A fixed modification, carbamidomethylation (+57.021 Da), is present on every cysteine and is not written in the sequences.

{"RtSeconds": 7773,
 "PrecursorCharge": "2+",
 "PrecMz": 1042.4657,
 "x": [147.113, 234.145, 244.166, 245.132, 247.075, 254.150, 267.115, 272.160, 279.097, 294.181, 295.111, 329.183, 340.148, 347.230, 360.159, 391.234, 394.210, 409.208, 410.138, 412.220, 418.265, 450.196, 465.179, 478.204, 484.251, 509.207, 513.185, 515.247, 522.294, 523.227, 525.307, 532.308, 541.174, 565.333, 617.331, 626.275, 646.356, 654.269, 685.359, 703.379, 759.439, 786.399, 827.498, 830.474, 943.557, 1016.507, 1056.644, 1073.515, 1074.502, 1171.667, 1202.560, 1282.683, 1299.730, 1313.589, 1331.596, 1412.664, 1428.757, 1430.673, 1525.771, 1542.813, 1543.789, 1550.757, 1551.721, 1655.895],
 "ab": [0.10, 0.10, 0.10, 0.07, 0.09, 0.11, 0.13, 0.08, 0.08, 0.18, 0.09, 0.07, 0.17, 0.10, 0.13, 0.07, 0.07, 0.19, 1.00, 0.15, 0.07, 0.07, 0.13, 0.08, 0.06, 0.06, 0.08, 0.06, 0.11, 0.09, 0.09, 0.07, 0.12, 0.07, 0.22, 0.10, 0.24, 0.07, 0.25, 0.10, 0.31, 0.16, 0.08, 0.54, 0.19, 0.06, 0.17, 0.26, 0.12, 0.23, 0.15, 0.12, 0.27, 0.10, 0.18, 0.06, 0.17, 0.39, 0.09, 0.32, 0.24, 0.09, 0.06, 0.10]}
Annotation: b3 at 410.138 | y12 at 1430.673 | y9 at 1073.515 | y5 at 685.359 | y3 at 409.208 | y2 at 294.181 | y11 at 1331.596 | y6 at 786.399 | y10 at 1202.560 | a2 at 267.115 | DMI internal at 360.159 | b4 at 541.174 | y4 at 522.294 | y11-H2O at 1313.589 | y1 at 147.113 | b2 at 295.111 | a4 at 513.185 | b5 at 654.269 | y12-H2O at 1412.664 | y8 at 1016.507
Candidate: MYDMIVEEGTETYLDFK - 0.50; alternatively MYDMIVEEGTETYIDFK - 0.50
The sequence fits with Ile and with Leu.

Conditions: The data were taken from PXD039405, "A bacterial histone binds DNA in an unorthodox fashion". Sample details: organism: Bdellovibrio bacteriovorus; material: cells; extract: whole cell extract; method: Q Exactive, HCD, 120 min gradient. Protease for the digest: trypsin. Dissociation method: HCD.